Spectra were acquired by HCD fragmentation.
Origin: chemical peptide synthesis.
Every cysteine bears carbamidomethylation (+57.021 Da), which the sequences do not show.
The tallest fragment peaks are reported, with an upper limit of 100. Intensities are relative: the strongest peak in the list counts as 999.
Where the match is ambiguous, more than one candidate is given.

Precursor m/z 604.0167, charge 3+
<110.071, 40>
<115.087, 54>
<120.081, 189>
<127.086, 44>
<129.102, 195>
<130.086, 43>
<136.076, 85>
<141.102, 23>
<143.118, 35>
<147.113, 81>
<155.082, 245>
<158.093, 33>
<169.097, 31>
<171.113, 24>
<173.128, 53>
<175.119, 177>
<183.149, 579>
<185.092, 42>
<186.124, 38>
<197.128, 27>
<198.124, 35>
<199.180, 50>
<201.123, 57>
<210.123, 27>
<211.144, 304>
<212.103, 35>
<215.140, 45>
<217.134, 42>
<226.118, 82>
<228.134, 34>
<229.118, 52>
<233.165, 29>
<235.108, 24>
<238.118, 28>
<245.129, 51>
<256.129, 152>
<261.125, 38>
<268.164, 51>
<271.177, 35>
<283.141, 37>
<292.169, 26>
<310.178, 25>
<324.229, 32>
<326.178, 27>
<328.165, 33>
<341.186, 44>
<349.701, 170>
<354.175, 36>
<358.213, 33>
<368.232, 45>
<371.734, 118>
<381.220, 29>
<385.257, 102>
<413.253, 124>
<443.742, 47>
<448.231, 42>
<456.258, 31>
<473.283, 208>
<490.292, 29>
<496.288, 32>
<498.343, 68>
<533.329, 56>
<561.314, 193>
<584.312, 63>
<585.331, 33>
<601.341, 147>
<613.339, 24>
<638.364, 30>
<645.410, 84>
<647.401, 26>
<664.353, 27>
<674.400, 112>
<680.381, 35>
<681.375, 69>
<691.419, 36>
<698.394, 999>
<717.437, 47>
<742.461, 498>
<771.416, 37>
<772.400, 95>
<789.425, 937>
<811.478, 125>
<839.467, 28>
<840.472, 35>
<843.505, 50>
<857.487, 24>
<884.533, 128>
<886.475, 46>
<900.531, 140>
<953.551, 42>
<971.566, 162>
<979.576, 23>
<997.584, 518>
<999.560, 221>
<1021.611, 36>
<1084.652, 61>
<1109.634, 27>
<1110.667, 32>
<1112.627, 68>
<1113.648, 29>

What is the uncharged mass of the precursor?
It is 1809.028 Da, since (m/z − 1.00728) × 3 gives that value.

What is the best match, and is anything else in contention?
* RFSGLLDPLLPQGAGLR - 99%

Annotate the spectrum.
immonium F at 120.081, internal GL-CO at 143.118, y1-NH3 at 158.093, internal GL at 171.113, y1 at 175.119, internal PL-CO at 183.149, internal PQ-CO at 198.124, internal LD-CO at 201.123, internal PL at 211.144, internal PQ at 226.118, internal LD at 229.118, internal FS at 235.108, y2-NH3 at 271.177, internal PQG at 283.141, internal PLL at 324.229, y7-NH3++ at 341.186, y7++ at 349.701, internal PQGA at 354.175, b8++ at 443.742, b4 at 448.231, y5-NH3 at 456.258, y5 at 473.283, b5 at 561.314, y6-NH3 at 584.312, y6 at 601.341, b6 at 674.400, y7 at 698.394, b7-H2O at 771.416, b7-NH3 at 772.400, b7 at 789.425, y8 at 811.478, b8 at 886.475, a9 at 971.566, b9 at 999.560, y10 at 1021.611

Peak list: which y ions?
y1, y5, y6, y7, y8 and y10.

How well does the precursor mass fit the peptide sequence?
With a calculated m/z of 604.0160, the error comes to +1.2 ppm.

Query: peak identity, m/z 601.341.
The ion at m/z 601.341 is y6, corresponding to the last 6 residues (QGAGLR), charge 1+.